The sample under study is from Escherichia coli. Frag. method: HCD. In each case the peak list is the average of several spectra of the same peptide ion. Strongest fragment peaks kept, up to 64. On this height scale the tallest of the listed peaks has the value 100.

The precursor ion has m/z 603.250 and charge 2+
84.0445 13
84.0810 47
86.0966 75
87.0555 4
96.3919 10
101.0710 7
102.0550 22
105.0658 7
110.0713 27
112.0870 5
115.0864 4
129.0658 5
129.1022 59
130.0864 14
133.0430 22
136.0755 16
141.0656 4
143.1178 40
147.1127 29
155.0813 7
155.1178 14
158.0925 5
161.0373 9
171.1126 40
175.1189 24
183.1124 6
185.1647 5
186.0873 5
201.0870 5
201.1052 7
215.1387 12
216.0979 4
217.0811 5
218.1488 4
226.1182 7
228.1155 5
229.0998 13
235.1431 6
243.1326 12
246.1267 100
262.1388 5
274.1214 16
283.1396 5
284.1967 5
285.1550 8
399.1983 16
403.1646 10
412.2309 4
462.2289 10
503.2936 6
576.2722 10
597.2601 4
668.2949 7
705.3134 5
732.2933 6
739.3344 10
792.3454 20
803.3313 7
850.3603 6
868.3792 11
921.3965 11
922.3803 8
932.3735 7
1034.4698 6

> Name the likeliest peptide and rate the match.
C[Carbamidomethyl]LEAAM[Oxidation]DHDK
Chance of being right: 99%

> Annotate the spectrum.
E-H2O immonium at 84.0445 | K-NH3 immonium at 84.0810 | L/I immonium at 86.0966 | E immonium at 102.0550 | H immonium at 110.0713 | y1-H2O at 129.1022 | y1-NH3 at 130.0864 | a1 at 133.0430 | y1 at 147.1127 | a2 at 246.1267 | y2 at 262.1388 | b2 at 274.1214 | y3 at 399.1983 | b3 at 403.1646 | y5-CH4SO at 597.2601 | y6-CH4SO at 668.2949 | y6 at 732.2933 | y7-CH4SO at 739.3344 | y7 at 803.3313 | y8-CH4SO at 868.3792 | y8 at 932.3735

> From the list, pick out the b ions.
b2 and b3.